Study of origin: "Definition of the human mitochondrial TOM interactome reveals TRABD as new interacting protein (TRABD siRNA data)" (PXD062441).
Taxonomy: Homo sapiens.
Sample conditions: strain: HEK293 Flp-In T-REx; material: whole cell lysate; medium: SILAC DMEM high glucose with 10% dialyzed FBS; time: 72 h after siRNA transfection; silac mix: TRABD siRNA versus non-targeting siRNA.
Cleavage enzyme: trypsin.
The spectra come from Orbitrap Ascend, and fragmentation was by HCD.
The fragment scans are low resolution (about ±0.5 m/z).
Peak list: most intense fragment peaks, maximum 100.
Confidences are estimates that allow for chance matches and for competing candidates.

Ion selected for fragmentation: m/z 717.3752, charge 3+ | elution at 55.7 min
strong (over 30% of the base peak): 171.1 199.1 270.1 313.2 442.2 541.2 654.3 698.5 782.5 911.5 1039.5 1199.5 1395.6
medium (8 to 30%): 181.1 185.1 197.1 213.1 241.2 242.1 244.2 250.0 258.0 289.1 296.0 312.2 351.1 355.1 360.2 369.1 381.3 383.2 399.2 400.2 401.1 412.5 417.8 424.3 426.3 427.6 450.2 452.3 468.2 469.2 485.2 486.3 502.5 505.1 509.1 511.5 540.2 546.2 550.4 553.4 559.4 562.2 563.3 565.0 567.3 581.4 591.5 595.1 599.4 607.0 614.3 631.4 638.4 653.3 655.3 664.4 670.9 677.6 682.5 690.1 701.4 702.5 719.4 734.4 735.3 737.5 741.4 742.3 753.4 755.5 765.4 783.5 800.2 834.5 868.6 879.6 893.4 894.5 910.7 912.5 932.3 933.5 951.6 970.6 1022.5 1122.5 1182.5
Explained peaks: y1+ +R[Label:13C(6)15N(4)] at 185.1 | y2+ +G at 242.1 | y3+ +A at 313.2 | y4+ +E at 442.2 | y5+ +V at 541.2 | y6+ +L at 654.3 | y7+ +Q at 782.5 | y8+ +E at 911.5 | y9+ +Q at 1039.5 | y10+ +C[Carbamidomethyl] at 1199.5 | y12+ +PV at 1395.6 | y12++ at 698.5 | y13++ +S at 742.3 | b2+ +VV at 199.1 | b3+ +A at 270.1 | b5+ +PT at 468.2 | b6+ +I at 581.4 | b8+ +SS at 755.5 | b10+ +PV at 951.6 | y9-NH3+ at 1022.5 | b2-H2O+ at 181.1 | b5-H2O+ at 450.2 | b6-H2O+ at 563.3 | b10-H2O+ at 933.5 | a2+ at 171.1 | a6+ at 553.4 | y6+ isotope at 655.3 | y7+ isotope at 783.5 | y8+ isotope at 912.5
Top hit: VVAPTISSPVC[Carbamidomethyl]QEQLVEAGR[Label:13C(6)15N(4)]
Confidence: very high
Modifications: carbamidomethylation on C11 and a heavy SILAC label on R20
Explained intensity: 50%
Bonds covered: 16 of 19
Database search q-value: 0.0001
Protein: Talin-1 (TLN1, Q9Y490)
Observed mass: 2149.104 Da
Order taken from the database: P4-T5, P9-V10